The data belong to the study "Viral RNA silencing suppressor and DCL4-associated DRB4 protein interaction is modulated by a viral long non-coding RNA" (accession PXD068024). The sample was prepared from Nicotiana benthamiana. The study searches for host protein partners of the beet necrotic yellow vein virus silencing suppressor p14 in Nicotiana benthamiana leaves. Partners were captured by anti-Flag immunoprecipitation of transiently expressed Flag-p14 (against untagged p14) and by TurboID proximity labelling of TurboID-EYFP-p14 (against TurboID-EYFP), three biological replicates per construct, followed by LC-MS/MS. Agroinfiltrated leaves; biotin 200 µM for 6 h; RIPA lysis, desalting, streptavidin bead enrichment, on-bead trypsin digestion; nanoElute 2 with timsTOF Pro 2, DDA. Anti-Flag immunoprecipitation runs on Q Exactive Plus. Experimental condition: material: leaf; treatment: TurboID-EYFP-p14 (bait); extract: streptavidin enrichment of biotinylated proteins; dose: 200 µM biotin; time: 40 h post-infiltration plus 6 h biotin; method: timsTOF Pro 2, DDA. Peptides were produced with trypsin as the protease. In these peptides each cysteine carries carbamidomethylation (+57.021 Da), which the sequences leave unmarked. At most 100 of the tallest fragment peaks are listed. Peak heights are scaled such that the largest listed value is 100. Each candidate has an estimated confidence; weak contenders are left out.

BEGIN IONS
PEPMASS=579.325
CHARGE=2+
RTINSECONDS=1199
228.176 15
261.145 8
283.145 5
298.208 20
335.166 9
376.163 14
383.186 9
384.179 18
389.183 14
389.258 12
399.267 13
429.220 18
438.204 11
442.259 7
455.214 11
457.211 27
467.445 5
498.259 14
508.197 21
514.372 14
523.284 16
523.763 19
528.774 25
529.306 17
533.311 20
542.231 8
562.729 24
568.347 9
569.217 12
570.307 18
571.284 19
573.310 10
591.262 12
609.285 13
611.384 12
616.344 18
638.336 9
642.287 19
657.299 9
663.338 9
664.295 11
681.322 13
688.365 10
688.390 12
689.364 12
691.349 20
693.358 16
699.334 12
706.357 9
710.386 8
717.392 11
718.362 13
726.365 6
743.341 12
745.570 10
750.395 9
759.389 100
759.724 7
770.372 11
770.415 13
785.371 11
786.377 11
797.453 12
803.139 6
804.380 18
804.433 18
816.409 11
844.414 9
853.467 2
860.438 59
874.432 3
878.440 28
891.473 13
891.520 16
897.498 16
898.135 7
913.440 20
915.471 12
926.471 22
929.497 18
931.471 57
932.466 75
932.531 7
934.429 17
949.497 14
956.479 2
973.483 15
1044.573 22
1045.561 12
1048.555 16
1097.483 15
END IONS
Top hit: ILATPDLEASK 0.50; LLATPDLEASK 0.50
The I/L forms fit the peaks equally well.
Measured neutral mass: 1156.635 Da
Annotation (top candidate): 298.21 = b3 | 399.27 = b4 | 455.21 = int. PDLE | 529.31 = y5-H2O | 759.39 = y7 | 853.47 = b8 | 860.44 = y8 | 931.47 = y9 | 1044.57 = y10